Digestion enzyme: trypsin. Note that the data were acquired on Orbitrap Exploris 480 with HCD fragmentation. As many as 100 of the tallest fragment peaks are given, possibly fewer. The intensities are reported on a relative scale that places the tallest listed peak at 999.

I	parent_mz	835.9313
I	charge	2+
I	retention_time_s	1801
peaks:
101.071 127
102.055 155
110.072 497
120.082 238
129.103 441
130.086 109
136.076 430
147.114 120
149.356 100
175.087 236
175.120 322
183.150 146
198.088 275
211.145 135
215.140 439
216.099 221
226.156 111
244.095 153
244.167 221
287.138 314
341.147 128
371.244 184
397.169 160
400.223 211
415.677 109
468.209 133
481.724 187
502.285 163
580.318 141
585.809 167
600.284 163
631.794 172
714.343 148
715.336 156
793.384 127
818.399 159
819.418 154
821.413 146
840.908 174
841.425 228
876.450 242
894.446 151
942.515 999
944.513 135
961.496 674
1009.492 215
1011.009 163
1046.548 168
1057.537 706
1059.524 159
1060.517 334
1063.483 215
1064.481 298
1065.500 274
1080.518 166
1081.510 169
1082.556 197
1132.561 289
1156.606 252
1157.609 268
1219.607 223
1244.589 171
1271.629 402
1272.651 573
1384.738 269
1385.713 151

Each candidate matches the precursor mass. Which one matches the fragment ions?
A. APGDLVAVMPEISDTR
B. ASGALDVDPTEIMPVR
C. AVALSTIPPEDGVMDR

Candidate B: ASGALDVDPTEIMPVR. Match counts for b and y ions: 3 for A, 11 for B and 1 for C.

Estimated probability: 0.99
Ions assigned: 175.120 y1 | 371.244 y3 | 502.285 y4 | 942.515 y8 | 1057.537 y9 | 1156.606 y10 | 1271.629 y11 | 1384.738 y12 | 216.099 b3 | 287.138 b4 | 400.223 b5 | 198.088 b3-H2O | 102.055 Imm-E | 1157.609 y10 iso1